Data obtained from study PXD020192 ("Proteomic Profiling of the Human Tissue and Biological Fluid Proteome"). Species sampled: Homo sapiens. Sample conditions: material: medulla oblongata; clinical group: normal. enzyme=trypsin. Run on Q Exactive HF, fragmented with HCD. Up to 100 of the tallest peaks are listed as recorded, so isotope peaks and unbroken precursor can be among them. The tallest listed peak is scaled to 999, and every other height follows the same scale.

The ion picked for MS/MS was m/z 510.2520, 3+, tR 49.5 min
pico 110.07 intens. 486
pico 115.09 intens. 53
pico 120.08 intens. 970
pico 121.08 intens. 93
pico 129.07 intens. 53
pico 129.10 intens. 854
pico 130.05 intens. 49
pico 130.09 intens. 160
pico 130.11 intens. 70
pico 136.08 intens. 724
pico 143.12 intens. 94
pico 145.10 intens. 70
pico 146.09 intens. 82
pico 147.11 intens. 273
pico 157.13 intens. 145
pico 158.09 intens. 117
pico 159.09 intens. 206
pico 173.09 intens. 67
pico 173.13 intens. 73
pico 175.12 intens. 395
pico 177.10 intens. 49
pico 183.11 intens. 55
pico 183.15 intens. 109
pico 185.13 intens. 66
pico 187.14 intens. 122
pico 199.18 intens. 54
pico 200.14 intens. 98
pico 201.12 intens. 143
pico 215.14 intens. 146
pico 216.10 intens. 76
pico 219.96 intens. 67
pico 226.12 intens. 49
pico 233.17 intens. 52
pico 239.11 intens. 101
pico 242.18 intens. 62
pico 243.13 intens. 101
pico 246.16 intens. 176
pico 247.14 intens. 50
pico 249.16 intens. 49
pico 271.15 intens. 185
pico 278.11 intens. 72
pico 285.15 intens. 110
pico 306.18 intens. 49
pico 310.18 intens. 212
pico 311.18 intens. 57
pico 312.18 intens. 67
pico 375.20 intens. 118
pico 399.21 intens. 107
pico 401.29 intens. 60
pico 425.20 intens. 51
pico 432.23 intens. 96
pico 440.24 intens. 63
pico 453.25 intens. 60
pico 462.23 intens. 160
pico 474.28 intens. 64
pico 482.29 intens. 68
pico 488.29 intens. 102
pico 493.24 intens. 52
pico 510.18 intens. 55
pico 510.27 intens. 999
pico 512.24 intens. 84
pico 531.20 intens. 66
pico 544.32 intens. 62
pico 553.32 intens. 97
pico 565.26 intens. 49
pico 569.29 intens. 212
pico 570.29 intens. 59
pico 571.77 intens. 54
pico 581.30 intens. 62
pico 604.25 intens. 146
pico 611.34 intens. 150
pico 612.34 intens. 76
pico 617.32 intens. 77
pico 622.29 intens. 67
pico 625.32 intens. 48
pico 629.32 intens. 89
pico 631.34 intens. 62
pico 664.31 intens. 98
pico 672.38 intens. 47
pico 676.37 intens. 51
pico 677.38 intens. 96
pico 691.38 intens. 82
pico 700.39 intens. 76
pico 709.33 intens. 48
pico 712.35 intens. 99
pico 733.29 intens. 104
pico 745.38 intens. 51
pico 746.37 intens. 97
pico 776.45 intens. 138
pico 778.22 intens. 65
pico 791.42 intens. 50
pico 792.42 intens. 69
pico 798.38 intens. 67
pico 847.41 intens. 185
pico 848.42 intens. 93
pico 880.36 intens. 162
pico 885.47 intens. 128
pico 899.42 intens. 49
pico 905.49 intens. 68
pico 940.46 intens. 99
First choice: [+57.0215]-AC[+57.0215]NQLGQFLQHR
Reliability: leaning, 75%
Alternatives: other (doubtful, 25%)
Assignments:
110.07: imm(H)
120.08: imm(F)
121.08: imm(F) iso1
129.07: b1
158.09: y1-NH3
175.12: y1
312.18: y2
440.24: y3
531.20: b4
553.32: y4
700.39: y5
885.47: y7